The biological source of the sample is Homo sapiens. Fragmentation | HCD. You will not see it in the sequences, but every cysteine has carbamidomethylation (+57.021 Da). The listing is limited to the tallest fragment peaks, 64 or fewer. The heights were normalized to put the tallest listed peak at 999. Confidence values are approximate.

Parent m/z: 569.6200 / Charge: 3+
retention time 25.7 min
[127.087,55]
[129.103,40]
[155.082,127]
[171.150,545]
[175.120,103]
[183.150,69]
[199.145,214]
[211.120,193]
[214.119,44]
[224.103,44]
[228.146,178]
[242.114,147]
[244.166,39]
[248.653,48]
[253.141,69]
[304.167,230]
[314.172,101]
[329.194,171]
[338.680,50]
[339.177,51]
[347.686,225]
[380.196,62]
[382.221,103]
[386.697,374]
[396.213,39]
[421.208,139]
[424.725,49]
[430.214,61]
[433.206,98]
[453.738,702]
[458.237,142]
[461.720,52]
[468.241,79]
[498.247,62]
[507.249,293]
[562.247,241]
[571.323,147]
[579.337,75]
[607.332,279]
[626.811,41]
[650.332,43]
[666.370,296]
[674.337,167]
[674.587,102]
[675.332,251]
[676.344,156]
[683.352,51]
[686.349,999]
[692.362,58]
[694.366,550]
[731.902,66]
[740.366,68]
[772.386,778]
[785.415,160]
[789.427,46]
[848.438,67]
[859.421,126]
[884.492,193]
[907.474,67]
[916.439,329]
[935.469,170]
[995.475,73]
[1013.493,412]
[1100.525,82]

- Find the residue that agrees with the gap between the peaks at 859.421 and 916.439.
  With a residue mass of 57.021, glycine (G) matches the gap of 57.018.

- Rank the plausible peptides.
  ARPGPQSPGSPLEEER
How sure: 0.99
Alternatives: -

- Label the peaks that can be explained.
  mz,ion
127.087,int(PG-CO)
155.082,int(PG)
175.120,y1
211.120,b2-NH3
224.103,int(SPG-H2O)
228.146,b2
242.114,int(SPG)
338.680,b7-H2O²⁺
339.177,b7-NH3²⁺
347.686,b7²⁺
380.196,int(PGPQ)
382.221,b4
386.697,y6²⁺
396.213,b8²⁺
421.208,y7-H2O²⁺
424.725,b9²⁺
430.214,y7²⁺
433.206,y3
468.241,b10²⁺
498.247,y9-H2O²⁺
507.249,y9²⁺
562.247,y4
579.337,a6
607.332,b6
666.370,a7
675.332,y5
694.366,b7
740.366,y14²⁺
772.386,y6
848.438,b9
859.421,y7
907.474,a10
916.439,y8
935.469,b10
995.475,y9-H2O
1013.493,y9
1100.525,y10

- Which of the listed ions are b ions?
  b2, b4, b6, b7, b8, b9 and b10.